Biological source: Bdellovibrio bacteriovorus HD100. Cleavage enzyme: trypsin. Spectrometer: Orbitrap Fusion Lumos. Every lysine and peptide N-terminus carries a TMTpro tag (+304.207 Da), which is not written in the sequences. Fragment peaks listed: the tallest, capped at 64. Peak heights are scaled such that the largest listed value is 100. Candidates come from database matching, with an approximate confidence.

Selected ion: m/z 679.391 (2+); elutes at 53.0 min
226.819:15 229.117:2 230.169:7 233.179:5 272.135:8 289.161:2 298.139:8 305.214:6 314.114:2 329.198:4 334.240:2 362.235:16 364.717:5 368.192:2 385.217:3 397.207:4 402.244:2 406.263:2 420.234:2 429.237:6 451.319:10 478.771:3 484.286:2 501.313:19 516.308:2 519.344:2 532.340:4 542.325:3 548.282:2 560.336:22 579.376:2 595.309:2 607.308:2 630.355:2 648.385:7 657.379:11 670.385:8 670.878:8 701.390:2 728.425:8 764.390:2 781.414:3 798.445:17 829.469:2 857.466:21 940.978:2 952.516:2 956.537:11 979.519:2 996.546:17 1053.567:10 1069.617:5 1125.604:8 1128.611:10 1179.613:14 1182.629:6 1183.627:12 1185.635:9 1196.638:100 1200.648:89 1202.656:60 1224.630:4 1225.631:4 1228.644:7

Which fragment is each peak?
289.161: y2
402.244: y3
501.313: y4
630.355: y5
701.390: y6
798.445: y7
996.546: y9
362.235: b1
560.336: b3
728.425: b5
857.466: b6
956.537: b7
1069.617: b8
272.135: y2-NH3
385.217: y3-NH3
484.286: y4-NH3
781.414: y7-NH3
979.519: y9-NH3
542.325: b3-H2O
334.240: a1
532.340: a3
829.469: a6
670.385: parent-H2O++
670.878: parent-NH3++
298.139: internal PAE
397.207: internal PAEV
595.309: internal PTPAEV
305.214: whole tag

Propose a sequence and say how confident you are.
GPTPAEVLNR 0.99

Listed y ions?
y2, y3, y4, y5, y6, y7 and y9.

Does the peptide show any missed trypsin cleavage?
None present.

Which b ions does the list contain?
b1, b3, b5, b6, b7 and b8.